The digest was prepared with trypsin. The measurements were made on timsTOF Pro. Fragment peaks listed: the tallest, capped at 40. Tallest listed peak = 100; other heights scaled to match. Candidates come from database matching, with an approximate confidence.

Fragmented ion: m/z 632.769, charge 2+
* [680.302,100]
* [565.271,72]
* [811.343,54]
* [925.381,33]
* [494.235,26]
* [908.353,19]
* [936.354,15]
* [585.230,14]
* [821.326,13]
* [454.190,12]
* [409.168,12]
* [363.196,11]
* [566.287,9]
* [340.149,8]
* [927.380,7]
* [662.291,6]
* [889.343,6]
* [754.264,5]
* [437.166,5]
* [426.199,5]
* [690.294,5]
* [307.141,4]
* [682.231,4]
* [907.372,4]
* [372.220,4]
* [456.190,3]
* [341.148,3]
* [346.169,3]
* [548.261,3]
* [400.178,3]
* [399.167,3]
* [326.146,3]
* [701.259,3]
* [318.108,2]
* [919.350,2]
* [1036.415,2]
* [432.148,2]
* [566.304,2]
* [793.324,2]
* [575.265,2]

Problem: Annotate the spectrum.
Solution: int. MDA = 318.108 | b3 = 340.149 | y3-NH3 = 346.169 | y3 = 363.196 | a4 = 426.199 | b4-NH3 = 437.166 | b4 = 454.190 | y4 = 494.235 | y5 = 565.271 | b5 = 585.230 | y6-H2O = 662.291 | y6 = 680.302 | b7-NH3 = 754.264 | y7-H2O = 793.324 | y7 = 811.343 | y8-H2O = 907.372 | y8-NH3 = 908.353 | y8 = 925.381

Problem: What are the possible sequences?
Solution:
* (pyro)-QEVNMDAMSTR (very strong)